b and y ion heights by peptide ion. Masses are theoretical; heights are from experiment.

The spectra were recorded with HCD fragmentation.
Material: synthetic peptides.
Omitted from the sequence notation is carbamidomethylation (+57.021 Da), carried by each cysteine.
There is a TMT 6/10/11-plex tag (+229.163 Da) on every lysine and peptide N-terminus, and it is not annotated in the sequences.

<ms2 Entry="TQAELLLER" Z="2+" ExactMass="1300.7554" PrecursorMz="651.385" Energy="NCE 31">
<data>
<ion Mz="175.1190" intensity="999" assignment="y1"/>
<ion Mz="304.1616" intensity="50" assignment="y2"/>
<ion Mz="331.2179" intensity="290" assignment="b1"/>
<ion Mz="417.2456" intensity="70" assignment="y3"/>
<ion Mz="459.2765" intensity="160" assignment="b2"/>
<ion Mz="530.3136" intensity="200" assignment="b3"/>
<ion Mz="643.4138" intensity="390" assignment="y5"/>
<ion Mz="659.3562" intensity="649" assignment="b4"/>
<ion Mz="772.4402" intensity="759" assignment="b5"/>
<ion Mz="843.4935" intensity="180" assignment="y7"/>
<ion Mz="885.5243" intensity="759" assignment="b6"/>
<ion Mz="971.5520" intensity="300" assignment="y8"/>
<ion Mz="998.6083" intensity="390" assignment="b7"/>
<ion Mz="1127.6510" intensity="559" assignment="b8"/>
</data>
</ms2>

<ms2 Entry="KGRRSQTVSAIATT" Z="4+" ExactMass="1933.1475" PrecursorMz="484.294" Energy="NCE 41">
<data>
<ion Mz="120.0655" intensity="480" assignment="y1"/>
<ion Mz="221.1132" intensity="180" assignment="y2"/>
<ion Mz="319.5555" intensity="20" assignment="b4^3"/>
<ion Mz="391.2523" intensity="30" assignment="b6^3"/>
<ion Mz="424.9349" intensity="70" assignment="b7^3"/>
<ion Mz="457.9577" intensity="70" assignment="b8^3"/>
<ion Mz="478.8295" intensity="30" assignment="b4^2"/>
<ion Mz="486.9684" intensity="649" assignment="b9^3"/>
<ion Mz="510.6474" intensity="999" assignment="b10^3"/>
<ion Mz="548.3421" intensity="330" assignment="b11^3"/>
<ion Mz="572.0211" intensity="120" assignment="b12^3"/>
<ion Mz="729.9489" intensity="320" assignment="b9^2"/>
<ion Mz="765.4675" intensity="549" assignment="b10^2"/>
<ion Mz="822.0095" intensity="110" assignment="b11^2"/>
</data>
</ms2>

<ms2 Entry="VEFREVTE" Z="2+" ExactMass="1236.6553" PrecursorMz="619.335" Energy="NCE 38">
<data>
<ion Mz="148.0604" intensity="317" assignment="y1"/>
<ion Mz="249.1081" intensity="707" assignment="y2"/>
<ion Mz="329.2386" intensity="548" assignment="b1"/>
<ion Mz="381.2290" intensity="390" assignment="b4^2"/>
<ion Mz="445.7503" intensity="646" assignment="b5^2"/>
<ion Mz="458.2812" intensity="999" assignment="b2"/>
<ion Mz="495.2845" intensity="268" assignment="b6^2"/>
<ion Mz="545.8083" intensity="244" assignment="b7^2"/>
<ion Mz="633.3203" intensity="134" assignment="y5"/>
<ion Mz="780.3887" intensity="853" assignment="y6"/>
<ion Mz="909.4312" intensity="451" assignment="y7"/>
</data>
</ms2>